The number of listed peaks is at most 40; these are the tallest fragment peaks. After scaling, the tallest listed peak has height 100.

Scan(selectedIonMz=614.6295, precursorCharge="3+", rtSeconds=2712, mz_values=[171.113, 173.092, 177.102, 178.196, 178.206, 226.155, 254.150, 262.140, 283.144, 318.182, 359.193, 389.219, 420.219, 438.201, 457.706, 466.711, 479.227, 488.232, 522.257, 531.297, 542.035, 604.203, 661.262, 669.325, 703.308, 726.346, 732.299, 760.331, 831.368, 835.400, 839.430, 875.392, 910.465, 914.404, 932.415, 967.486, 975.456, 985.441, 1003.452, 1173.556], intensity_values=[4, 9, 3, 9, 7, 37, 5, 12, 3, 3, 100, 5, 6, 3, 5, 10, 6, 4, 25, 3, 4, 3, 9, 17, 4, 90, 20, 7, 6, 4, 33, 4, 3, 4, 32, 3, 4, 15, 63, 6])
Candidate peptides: {"ATVKMGGDDGALGFYPKD": 0.99}
Molecular formula: C81H124N20O27S
Calculated monoisotopic mass: 1840.8665 Da
Error: +0.1 ppm
Backbone bonds with an ion: 10 of 17
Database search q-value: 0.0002
Protein's organism: Physcomitrium patens
Measured neutral mass: 1840.867 Da
Annotation:
171.113: int. LG
173.092: b2
226.155: int. PK
254.150: b3-H2O
262.140: y2
318.182: int. LGF
359.193: y3
389.219: int. YPK
420.219: y7²⁺
438.201: b9²⁺
457.706: b10-H2O²⁺
466.711: b10²⁺
522.257: y4
531.297: b5
669.325: y5
726.346: y6
835.400: y16²⁺
839.430: y7
875.392: b9
910.465: y8
914.404: b10-H2O
932.415: b10
967.486: y9
975.456: a11
985.441: b11-H2O
1003.452: b11
1173.556: b13

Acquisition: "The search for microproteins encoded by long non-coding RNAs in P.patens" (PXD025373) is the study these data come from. The sample originates from Physcomitrium patens. Sample details: material: gametophore; extract: endogenous peptides. The peptides under study were measured in the absence of a protease digestion step. The mass spectrometer used was Q Exactive HF, with HCD as the fragmentation method.